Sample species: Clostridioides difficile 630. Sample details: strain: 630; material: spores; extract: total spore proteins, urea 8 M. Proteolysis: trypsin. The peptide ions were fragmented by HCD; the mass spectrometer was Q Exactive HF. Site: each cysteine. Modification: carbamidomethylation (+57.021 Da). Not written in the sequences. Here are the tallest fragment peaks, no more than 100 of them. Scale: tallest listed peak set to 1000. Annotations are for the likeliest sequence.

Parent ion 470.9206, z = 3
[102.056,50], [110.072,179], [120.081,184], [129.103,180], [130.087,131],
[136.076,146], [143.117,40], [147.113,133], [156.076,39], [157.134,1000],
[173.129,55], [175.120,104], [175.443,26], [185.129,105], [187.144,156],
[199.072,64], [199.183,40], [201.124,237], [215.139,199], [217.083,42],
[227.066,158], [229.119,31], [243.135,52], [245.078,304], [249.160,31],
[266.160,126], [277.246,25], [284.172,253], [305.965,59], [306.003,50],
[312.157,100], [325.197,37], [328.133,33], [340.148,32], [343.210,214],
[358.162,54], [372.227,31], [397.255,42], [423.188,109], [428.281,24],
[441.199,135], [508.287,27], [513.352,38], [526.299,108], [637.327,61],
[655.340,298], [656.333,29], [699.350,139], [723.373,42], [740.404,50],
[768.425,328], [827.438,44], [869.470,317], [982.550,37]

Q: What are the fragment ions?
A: 157.13 -> a2; 768.43 -> y6; 869.47 -> y7; 245.08 -> internal ED; 655.34 -> y5; 284.17 -> y2; 201.12 -> internal DL-28; 215.14 -> internal LT; 129.10 -> y1-18; 110.07 -> immonium H; 227.07 -> internal ED-18; 187.14 -> internal LT-28; 147.11 -> y1; 130.09 -> y1-17; 266.16 -> y2-18; 526.30 -> y4; 185.13 -> b2; 637.33 -> y5-18; 358.16 -> internal IED; 243.14 -> internal IE; 102.06 -> immonium E; 217.08 -> internal ED-28; 397.26 -> y3; 982.55 -> y8; 340.15 -> internal IED-18; 229.12 -> internal DL; 508.29 -> y4-18

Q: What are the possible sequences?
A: AIEDLTLEELHK
Confidence: 99%